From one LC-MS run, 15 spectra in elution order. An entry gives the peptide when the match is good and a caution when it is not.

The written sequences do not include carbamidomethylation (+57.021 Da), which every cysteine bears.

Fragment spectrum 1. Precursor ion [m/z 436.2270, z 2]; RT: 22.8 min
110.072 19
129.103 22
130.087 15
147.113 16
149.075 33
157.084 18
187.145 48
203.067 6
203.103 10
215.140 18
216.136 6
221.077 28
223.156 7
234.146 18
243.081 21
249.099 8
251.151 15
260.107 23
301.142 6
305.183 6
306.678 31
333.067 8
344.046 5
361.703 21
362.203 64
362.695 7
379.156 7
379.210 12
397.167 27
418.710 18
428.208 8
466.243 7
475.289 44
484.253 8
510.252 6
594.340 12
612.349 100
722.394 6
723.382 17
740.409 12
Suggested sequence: MQHLGASK, probability 0.99
Monoisotopic mass: 870.4382 Da; Backbone bonds with an ion: 7 of 7; Taxon: Homo sapiens; Observed mass: 870.439 Da; Stretches of unproven order: none
Interpreted peaks: immonium H (110.072), y1-H2O (129.103), y1-NH3 (130.087), y1 (147.113), y2-H2O (216.136), internal HL-CO (223.156), y2 (234.146), b2-NH3 (243.081), internal HL (251.151), b2 (260.107), y3 (305.183), y6^2 (306.678), y7-H2O^2 (361.703), y4 (362.203), b3-H2O (379.156), internal QHL (379.210), b3 (397.167), y5 (475.289), b4 (510.252), y6-H2O (594.340), y6 (612.349), y7-H2O (722.394), y7-NH3 (723.382), y7 (740.409)

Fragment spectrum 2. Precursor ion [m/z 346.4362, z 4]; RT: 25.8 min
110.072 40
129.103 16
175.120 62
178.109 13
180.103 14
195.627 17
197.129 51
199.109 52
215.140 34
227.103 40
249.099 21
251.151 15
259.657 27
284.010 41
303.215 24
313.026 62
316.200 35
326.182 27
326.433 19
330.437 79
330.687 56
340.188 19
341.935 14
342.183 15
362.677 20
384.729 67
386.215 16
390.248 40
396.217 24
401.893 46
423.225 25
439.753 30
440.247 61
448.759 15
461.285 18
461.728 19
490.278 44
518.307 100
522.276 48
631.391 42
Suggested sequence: PELM(ox)QHLGASKR, probability 0.99
Monoisotopic mass: 1381.7136 Da; Backbone bonds with an ion: 10 of 11; Taxon: Homo sapiens; Observed mass: 1381.716 Da; Stretches of unproven order: P1-E2
Interpreted peaks: immonium H (110.072), y1 (175.120), y3^2 (195.627), a2 (199.109), b2 (227.103), internal HL (251.151), y5^2 (259.657), y2 (303.215), y6^2 (316.200), parent-CH4SO^4 (330.437), parent-CH4SO^4 13C (330.687), b3 (340.188), parent-H2O^4 (341.935), parent-NH3^4 (342.183), y7^2 (384.729), y10^3 (386.215), y3 (390.248), b4-CH4SO (423.225), y8-H2O^2 (439.753), y8-NH3^2 (440.247), y8^2 (448.759), y4 (461.285), b8^2 (461.728), y9-CH4SO^2 (490.278), y5 (518.307), y9^2 (522.276), y6 (631.391)

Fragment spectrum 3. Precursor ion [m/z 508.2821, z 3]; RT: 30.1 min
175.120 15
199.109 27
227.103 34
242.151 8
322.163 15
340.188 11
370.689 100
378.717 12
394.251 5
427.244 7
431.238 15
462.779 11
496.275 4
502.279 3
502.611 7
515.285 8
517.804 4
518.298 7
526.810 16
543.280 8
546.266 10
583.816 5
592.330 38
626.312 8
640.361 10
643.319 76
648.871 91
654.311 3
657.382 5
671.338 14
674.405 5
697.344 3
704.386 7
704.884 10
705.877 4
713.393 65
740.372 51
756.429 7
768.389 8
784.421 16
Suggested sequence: PELMQHLGASKRR, probability 0.99
Monoisotopic mass: 1521.8198 Da; Backbone bonds with an ion: 8 of 12; Taxon: Homo sapiens; Observed mass: 1521.824 Da; Stretches of unproven order: G8-R12
Interpreted peaks: y1 (175.120), a2 (199.109), b2 (227.103), internal LGA (242.151), b3 (340.188), y7^2 (394.251), y8^2 (462.779), parent-H2O^3 (502.279), parent-NH3^3 (502.611), y9-H2O^2 (517.804), y9-NH3^2 (518.298), y9^2 (526.810), y10-NH3^2 (583.816), y10^2 (592.330), y11-NH3^2 (640.361), y11^2 (648.871), y6-NH3 (657.382), y6 (674.405), y12-H2O^2 (704.386), y12-NH3^2 (704.884), y12^2 (713.393)

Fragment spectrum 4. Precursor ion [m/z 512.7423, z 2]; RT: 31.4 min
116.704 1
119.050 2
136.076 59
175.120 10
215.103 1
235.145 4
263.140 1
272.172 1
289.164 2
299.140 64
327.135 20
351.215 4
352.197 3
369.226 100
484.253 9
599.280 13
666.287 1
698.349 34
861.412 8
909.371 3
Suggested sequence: YYVDDPPR, probability 0.99
Monoisotopic mass: 1023.4662 Da; Backbone bonds with an ion: 7 of 7; Taxon: Homo sapiens; Observed mass: 1023.470 Da; Stretches of unproven order: none
Interpreted peaks: immonium Y (136.076), y1 (175.120), internal VD (215.103), internal YV-CO (235.145), internal YV (263.140), y2 (272.172), a2 (299.140), b2 (327.135), y3-H2O (351.215), y3-NH3 (352.197), y3 (369.226), y4 (484.253), y5 (599.280), y6 (698.349), y7 (861.412)

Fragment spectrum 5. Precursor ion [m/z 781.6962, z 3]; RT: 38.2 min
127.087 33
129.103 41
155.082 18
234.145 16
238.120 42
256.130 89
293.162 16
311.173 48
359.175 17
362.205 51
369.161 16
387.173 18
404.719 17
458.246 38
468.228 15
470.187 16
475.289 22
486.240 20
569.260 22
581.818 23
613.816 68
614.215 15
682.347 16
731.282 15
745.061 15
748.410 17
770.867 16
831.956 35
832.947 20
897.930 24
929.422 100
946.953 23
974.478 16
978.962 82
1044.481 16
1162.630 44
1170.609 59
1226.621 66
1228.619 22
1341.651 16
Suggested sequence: GPTMVGDEQSDPELM(ox)QHLGASK, probability 0.90
Monoisotopic mass: 2342.0519 Da; Backbone bonds with an ion: 9 of 21; Taxon: Homo sapiens; Observed mass: 2342.067 Da; Stretches of unproven order: G1-P2, G6-S10, P12-H17, G19-A20, S21-K22
Interpreted peaks: a2 (127.087), y1-H2O (129.103), b2 (155.082), y2 (234.145), b3-H2O (238.120), b3 (256.130), a4 (359.175), y4 (362.205), b4-H2O (369.161), b4 (387.173), a5 (458.246), b5-H2O (468.228), y5 (475.289), b5 (486.240), y11-CH4SO^2 (581.818), y11^2 (613.816), y17^2 (929.422), y18-CH4SO^2 (946.953), y18^2 (978.962), y19^2 (1044.481), y11-CH4SO (1162.630), y11 (1226.621), y12 (1341.651)

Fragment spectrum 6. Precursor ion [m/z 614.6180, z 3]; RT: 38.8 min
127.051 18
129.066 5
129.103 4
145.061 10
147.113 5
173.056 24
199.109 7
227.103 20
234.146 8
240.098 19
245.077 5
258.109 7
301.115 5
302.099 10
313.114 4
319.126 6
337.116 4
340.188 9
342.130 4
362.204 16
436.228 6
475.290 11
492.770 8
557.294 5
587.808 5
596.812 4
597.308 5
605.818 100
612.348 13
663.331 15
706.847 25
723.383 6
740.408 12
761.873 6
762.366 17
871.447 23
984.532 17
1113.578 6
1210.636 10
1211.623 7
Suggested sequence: GDEQSDPELMQHLGASK, probability 0.99
Monoisotopic mass: 1840.8261 Da; Backbone bonds with an ion: 14 of 16; Taxon: Homo sapiens; Observed mass: 1840.832 Da; Stretches of unproven order: G1-D2, G14-A15
Interpreted peaks: internal GA (129.066), y1-H2O (129.103), a2 (145.061), y1 (147.113), b2 (173.056), internal PE-CO (199.109), internal PE (227.103), y2 (234.146), internal EQ-H2O (240.098), internal DE (245.077), internal EQ (258.109), b3 (302.099), internal PEL (340.188), internal DPE (342.130), y4 (362.204), y8^2 (436.228), y5 (475.290), y9^2 (492.770), y10^2 (557.294), y11-H2O^2 (596.812), y11-NH3^2 (597.308), y11^2 (605.818), y6 (612.348), y12^2 (663.331), y13^2 (706.847), y7-NH3 (723.383), y7 (740.408), y14-H2O^2 (761.873), y14-NH3^2 (762.366), y8 (871.447), y9 (984.532), y10 (1113.578), y11 (1210.636)

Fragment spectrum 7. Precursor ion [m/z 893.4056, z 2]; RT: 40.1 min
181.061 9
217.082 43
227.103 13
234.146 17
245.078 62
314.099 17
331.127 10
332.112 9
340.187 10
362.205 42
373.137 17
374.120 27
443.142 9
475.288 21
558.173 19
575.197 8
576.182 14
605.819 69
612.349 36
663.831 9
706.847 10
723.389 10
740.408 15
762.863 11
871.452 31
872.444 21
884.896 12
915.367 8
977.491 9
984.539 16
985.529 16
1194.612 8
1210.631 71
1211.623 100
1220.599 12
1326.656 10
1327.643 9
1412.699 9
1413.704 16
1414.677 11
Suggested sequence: DEQ(deam)SDPELMQHLGASK, probability 0.99
Monoisotopic mass: 1784.7887 Da; Backbone bonds with an ion: 10 of 15; Taxon: Homo sapiens; Observed mass: 1784.797 Da; Stretches of unproven order: D1-E2, S4-D5, P6-E7, G13-A14, S15-K16
Interpreted peaks: a2 (217.082), internal PE (227.103), y2 (234.146), b2 (245.078), internal Q(deam)SD-H2O (314.099), internal Q(deam)SD (332.112), internal PEL (340.187), y4 (362.205), b3 (374.120), b4-H2O (443.142), y5 (475.288), b5-H2O (558.173), b5 (576.182), y11^2 (605.819), y6 (612.349), y13^2 (706.847), y7-NH3 (723.389), y7 (740.408), y14-NH3^2 (762.863), y8 (871.452), parent-NH3^2 (884.896), b8 (915.367), y9 (984.539), y11 (1210.631), y13 (1412.699)

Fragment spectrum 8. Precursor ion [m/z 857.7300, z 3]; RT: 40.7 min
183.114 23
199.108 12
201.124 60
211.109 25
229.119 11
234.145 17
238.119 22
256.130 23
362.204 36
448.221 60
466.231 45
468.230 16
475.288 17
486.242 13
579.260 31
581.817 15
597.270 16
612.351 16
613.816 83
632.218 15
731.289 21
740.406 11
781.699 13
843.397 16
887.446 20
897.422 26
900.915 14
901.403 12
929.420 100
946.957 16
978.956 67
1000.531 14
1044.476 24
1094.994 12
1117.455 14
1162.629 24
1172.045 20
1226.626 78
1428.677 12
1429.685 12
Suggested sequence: EVGPTMVGDEQSDPELM(ox)QHLGASK, probability 0.99
Monoisotopic mass: 2570.1629 Da; Backbone bonds with an ion: 16 of 23; Taxon: Homo sapiens; Observed mass: 2570.168 Da; Stretches of unproven order: E1-V2, G3-P4, E10-Q11, S12-D13, P14-E15, G21-A22, S23-K24
Interpreted peaks: internal PT (199.108), a2 (201.124), b2-H2O (211.109), b2 (229.119), y2 (234.145), internal GPT-H2O (238.119), internal GPT (256.130), y4 (362.204), b5-H2O (466.231), y5 (475.288), internal PTMVG (486.242), y11-CH4SO^2 (581.817), b6-H2O (597.270), y6 (612.351), y11^2 (613.816), y7 (740.406), y22^3 (781.699), y15^2 (843.397), y8 (887.446), y17-CH4SO^2 (897.422), y16^2 (900.915), y17^2 (929.420), y18-CH4SO^2 (946.957), y18^2 (978.956), y9 (1000.531), y19^2 (1044.476), y20^2 (1094.994), y11-CH4SO (1162.629), y22^2 (1172.045), y11 (1226.626), y13 (1428.677), y13 13C (1429.685)

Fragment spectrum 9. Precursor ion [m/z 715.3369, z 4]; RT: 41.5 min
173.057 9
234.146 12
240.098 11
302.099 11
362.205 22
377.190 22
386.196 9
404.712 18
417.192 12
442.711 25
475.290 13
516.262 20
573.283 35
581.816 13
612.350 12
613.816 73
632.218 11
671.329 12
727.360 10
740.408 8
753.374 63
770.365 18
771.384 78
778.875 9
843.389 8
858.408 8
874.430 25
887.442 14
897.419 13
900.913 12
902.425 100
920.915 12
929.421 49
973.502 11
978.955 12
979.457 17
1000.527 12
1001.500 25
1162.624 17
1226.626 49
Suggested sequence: RMEVGPTMVGDEQSDPELM(ox)QHLGASK, probability 0.99
Monoisotopic mass: 2857.3045 Da; Backbone bonds with an ion: 18 of 25; Taxon: Homo sapiens; Observed mass: 2857.318 Da; Stretches of unproven order: R1-E3, P6-T7, Q13-S14, P16-E17, G23-A24, S25-K26
Interpreted peaks: internal GD (173.057), y2 (234.146), internal GDE (302.099), y4 (362.205), b7^2 (386.196), b3 (417.192), b8-H2O^2 (442.711), y5 (475.290), b4 (516.262), b5 (573.283), y11-CH4SO^2 (581.816), y6 (612.350), y11^2 (613.816), y12^2 (671.329), y7 (740.408), b7-H2O (753.374), y14-NH3^2 (770.365), b7 (771.384), y14^2 (778.875), y15^2 (843.389), a8 (874.430), y8 (887.442), y17-CH4SO^2 (897.419), y16^2 (900.913), b8 (902.425), y17-NH3^2 (920.915), y17^2 (929.421), a9 (973.502), y18^2 (978.955), y18^2 13C (979.457), y9 (1000.527), b9 (1001.500), y11-CH4SO (1162.624), y11 (1226.626)

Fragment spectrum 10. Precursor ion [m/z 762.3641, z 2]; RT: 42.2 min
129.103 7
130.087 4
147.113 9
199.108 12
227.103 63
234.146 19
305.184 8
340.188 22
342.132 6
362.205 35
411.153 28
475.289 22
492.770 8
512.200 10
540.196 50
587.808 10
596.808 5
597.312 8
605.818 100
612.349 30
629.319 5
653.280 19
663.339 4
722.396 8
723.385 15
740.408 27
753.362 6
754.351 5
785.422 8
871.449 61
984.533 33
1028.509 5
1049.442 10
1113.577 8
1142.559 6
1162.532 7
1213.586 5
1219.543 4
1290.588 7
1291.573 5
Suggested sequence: (pyro)-QSDPELMQHLGASK, probability 0.99
Monoisotopic mass: 1522.7086 Da; Backbone bonds with an ion: 12 of 13; Taxon: Homo sapiens; Observed mass: 1522.714 Da; Stretches of unproven order: Q1-S2
Interpreted peaks: y1-H2O (129.103), y1-NH3 (130.087), y1 (147.113), internal PE-CO (199.108), internal PE (227.103), y2 (234.146), y3 (305.184), internal PEL (340.188), internal DPE (342.132), y4 (362.205), b4 (411.153), y5 (475.289), y9^2 (492.770), a5 (512.200), b5 (540.196), y11-H2O^2 (596.808), y11^2 (605.818), y6 (612.349), b6 (653.280), y12^2 (663.339), y7-H2O (722.396), y7-NH3 (723.385), y7 (740.408), parent-H2O^2 (753.362), y8 (871.449), y9 (984.533), b9 (1049.442), y10 (1113.577), b10 (1162.532), b11 (1219.543), b12 (1290.588)

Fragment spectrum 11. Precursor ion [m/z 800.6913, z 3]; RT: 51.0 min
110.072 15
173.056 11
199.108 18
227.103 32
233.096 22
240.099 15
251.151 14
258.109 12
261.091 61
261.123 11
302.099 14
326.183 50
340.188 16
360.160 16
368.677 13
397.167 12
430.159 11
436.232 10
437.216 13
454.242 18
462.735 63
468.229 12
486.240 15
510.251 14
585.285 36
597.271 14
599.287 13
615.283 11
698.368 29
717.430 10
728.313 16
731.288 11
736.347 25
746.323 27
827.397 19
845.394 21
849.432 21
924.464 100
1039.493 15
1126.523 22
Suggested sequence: MEVGPTMVGDEQSDPELMQHLG, probability 0.99
Monoisotopic mass: 2399.0443 Da; Backbone bonds with an ion: 12 of 21; Taxon: Homo sapiens; Observed mass: 2399.052 Da; Stretches of unproven order: M1-E2, G4-T6, G9-Q12, P15-E16, H20-G22
Interpreted peaks: immonium H (110.072), internal GD (173.056), internal PT (199.108), internal PE (227.103), a2 (233.096), internal EQ-H2O (240.099), internal HL (251.151), internal EQ (258.109), b2 (261.091), internal GDE (302.099), y3 (326.183), internal PEL (340.188), b3 (360.160), internal MQH (397.167), internal GDEQ (430.159), y4-H2O (436.232), y4-NH3 (437.216), y4 (454.242), y8^2 (462.735), internal PTMVG (486.240), internal LMQH (510.251), y5 (585.285), b6-H2O (597.271), internal PELMQ (599.287), b6 (615.283), y6 (698.368), b7-H2O (728.313), internal PELMQH (736.347), b7 (746.323), b8 (845.394), y8 (924.464), y9 (1039.493), y10 (1126.523)

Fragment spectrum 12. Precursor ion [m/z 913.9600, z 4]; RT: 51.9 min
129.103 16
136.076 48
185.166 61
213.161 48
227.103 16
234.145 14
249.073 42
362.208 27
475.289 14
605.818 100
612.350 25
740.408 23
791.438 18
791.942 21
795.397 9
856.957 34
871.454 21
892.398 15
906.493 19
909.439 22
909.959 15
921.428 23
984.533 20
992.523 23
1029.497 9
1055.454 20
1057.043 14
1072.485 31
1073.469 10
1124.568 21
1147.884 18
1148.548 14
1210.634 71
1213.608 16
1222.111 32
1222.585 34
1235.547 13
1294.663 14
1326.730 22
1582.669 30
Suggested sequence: (ac)-LLISTQIRMEVGPTMVGDEQSDPELMQHLGASK, probability 0.90
Monoisotopic mass: 3651.7947 Da; Backbone bonds with an ion: 14 of 32; Taxon: Homo sapiens; Observed mass: 3651.811 Da; Stretches of unproven order: L1-V11, G12-T14, G17-D18, Q20-D22, P23-E24, G30-A31, S32-K33
Interpreted peaks: y1-H2O (129.103), internal PE (227.103), y2 (234.145), y4 (362.208), y5 (475.289), y11^2 (605.818), y6 (612.350), y7 (740.408), b14^2 (791.438), b14^2 13C (791.942), b15^2 (856.957), y8 (871.454), b16^2 (906.493), parent-H2O^4 (909.439), y17^2 (921.428), y9 (984.533), b18^2 (992.523), b19^2 (1057.043), y11 (1210.634), b22^2 (1222.111), b11 (1326.730)

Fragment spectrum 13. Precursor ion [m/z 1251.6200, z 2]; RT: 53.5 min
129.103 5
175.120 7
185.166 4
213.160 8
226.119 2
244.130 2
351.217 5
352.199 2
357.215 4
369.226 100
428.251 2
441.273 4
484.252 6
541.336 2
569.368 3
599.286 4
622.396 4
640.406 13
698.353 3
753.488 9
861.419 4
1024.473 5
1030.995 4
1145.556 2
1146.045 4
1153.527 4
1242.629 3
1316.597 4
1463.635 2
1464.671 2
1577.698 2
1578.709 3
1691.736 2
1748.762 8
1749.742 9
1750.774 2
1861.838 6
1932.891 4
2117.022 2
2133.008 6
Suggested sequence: (ac)-SKRRALGNNFYEYYVDDPPR, probability 0.99
Monoisotopic mass: 2501.2088 Da; Backbone bonds with an ion: 15 of 19; Taxon: Homo sapiens; Observed mass: 2501.225 Da; Stretches of unproven order: S1-R4
Interpreted peaks: y1 (175.120), y3-H2O (351.217), y3-NH3 (352.199), y3 (369.226), y4 (484.252), y5 (599.286), y6 (698.353), y7 (861.419), y8 (1024.473), y9 (1153.527), parent-H2O^2 (1242.629), y10 (1316.597), y11 (1463.635), y12 (1577.698), y13 (1691.736), y14 (1748.762), y15 (1861.838), y16 (1932.891)

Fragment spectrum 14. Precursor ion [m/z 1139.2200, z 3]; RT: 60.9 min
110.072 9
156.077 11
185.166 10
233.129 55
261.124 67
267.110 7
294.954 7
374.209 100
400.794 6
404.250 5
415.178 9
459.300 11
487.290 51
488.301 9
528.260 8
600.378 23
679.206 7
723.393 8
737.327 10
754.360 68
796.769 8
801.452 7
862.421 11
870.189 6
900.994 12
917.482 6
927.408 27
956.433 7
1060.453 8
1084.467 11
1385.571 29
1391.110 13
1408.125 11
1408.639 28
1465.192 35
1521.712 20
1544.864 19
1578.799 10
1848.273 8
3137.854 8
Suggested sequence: PYLLISTQIRMEVGPTMVGDEQSDPELMQH selected as M+1, probability 0.75 / PYLLISTQ(deam)IRMEVGPTMVGDEQSDPELMQH, probability 0.10 / none of these, probability 0.15
Taxon: Homo sapiens; Observed mass: 3414.638 Da (M+1 peak)
Interpreted peaks for the leading candidate: immonium H (110.072), y1 (156.077), a2 (233.129), b2 (261.124), y2-NH3 (267.110), b3 (374.209), y3 (415.178), a4 (459.300), b4 (487.290), y4 (528.260), b5 (600.378), b12^2 (723.393), y6-NH3 (737.327), y6 (754.360), b14^2 (801.452), y8 (956.433), y9 (1084.467), y12 (1385.571), y25^2 (1408.125), b13 (1544.864)

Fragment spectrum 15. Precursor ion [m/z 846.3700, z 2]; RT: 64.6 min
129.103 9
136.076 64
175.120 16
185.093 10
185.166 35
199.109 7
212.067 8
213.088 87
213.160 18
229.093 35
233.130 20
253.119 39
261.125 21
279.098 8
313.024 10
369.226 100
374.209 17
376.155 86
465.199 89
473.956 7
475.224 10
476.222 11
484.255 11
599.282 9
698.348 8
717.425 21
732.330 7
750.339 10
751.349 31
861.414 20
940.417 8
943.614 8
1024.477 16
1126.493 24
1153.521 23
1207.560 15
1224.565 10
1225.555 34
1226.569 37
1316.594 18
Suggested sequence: NNFYEYYVDDPPR, probability 0.99
Monoisotopic mass: 1690.7264 Da; Backbone bonds with an ion: 10 of 12; Taxon: Homo sapiens; Observed mass: 1690.725 Da; Stretches of unproven order: none
Interpreted peaks: immonium Y (136.076), y1 (175.120), internal DP-CO (185.093), b2-NH3 (212.067), internal DP (213.088), b2 (229.093), y3 (369.226), y4 (484.255), y5 (599.282), y6 (698.348), y11^2 (732.330), y7 (861.414), y8 (1024.477), y9 (1153.521), y10 (1316.594)

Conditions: Sampled organism(s): Homo sapiens. Peptide fragmentation: HCD.